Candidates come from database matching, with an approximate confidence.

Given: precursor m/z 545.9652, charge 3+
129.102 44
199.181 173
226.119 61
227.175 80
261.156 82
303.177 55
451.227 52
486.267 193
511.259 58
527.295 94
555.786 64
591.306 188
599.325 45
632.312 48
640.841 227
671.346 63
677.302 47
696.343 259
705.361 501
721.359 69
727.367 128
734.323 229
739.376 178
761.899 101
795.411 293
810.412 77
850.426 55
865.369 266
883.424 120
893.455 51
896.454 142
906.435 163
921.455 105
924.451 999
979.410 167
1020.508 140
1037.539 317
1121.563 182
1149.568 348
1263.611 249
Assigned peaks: 129.102 is y1-H2O, 199.181 is a2, 227.175 is b2, 261.156 is y2, 486.267 is y4, 511.259 is y9-H2O^2, 555.786 is y10^2, 591.306 is y11^2, 640.841 is y12^2, 671.346 is y6, 705.361 is y13^2, 761.899 is y14^2, 883.424 is y8
Sequence: LLEVAARPDANPQNK, 0.99
Modifications: none; Chemical formula: C70H118N22O23; Theoretical neutral mass: 1634.8740 Da; Mass error: -0.2 ppm; Matched intensity: 28%; Source protein: Importin N-terminal domain-containing protein (PPAR00522_LOCUS17982, A0A7S0VBW1); Position in protein: 511-525; Observed mass: 1634.874 Da
Likely interfering peptide: INMGC(+57.02)VDQR, charge 2, m/z 546.75; its peaks: 303.177 is y2, 677.302 is y5, 734.323 is y6, 865.369 is y7, 979.410 is y8

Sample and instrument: Sample species: Polytomella sp. SAG 198.80. Experimental condition: strain: SAG 198.80; material: cells; medium: HAP medium with acetate (1 gC/L); time: exponential growth phase. Peptides were generated by digestion with trypsin. Note that the instrument was Q Exactive HF.